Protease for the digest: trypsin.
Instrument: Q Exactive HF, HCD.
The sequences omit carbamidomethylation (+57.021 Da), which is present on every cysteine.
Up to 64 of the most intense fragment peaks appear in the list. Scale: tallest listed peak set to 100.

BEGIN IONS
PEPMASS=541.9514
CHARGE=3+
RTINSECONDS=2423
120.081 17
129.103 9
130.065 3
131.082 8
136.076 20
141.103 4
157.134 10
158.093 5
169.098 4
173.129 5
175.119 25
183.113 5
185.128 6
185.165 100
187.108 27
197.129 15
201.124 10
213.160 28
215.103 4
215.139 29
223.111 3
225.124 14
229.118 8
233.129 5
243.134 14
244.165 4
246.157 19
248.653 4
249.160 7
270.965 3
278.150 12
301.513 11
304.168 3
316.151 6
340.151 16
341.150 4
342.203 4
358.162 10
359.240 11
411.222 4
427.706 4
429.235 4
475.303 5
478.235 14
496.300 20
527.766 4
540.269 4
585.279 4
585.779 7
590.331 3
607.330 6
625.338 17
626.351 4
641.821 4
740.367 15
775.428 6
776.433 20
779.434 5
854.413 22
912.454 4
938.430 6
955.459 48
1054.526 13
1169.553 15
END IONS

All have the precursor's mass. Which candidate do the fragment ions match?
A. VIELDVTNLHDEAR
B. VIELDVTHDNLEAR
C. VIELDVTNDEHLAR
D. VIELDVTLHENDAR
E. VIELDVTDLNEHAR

C, VIELDVTNDEHLAR.

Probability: 0.99
Fragment matches: 157.134 -> internal-LA-CO; 158.093 -> y1-NH3; 173.129 -> internal-VT-CO; 175.119 -> y1; 183.113 -> internal-VT-H2O; 185.128 -> internal-LA; 185.165 -> a2; 187.108 -> internal-DV-CO; 201.124 -> internal-VT; 213.160 -> b2; 215.103 -> internal-DV; 215.139 -> internal-IE-CO; 225.124 -> internal-IE-H2O; 229.118 -> internal-LD; 243.134 -> internal-IE; 246.157 -> y2; 248.653 -> y4 2+; 304.168 -> y5-H2O 2+; 316.151 -> internal-DVT; 340.151 -> internal-ELD-H2O; 342.203 -> b3; 358.162 -> internal-ELD; 359.240 -> y3; 427.706 -> y7 2+; 429.235 -> internal-LDVT; 478.235 -> y8 2+; 496.300 -> y4; 527.766 -> y9 2+; 585.279 -> y10 2+; 607.330 -> y5-H2O; 625.338 -> y5; 641.821 -> y11 2+; 740.367 -> y6; 854.413 -> y7; 938.430 -> y8-NH3; 955.459 -> y8; 1054.526 -> y9; 1169.553 -> y10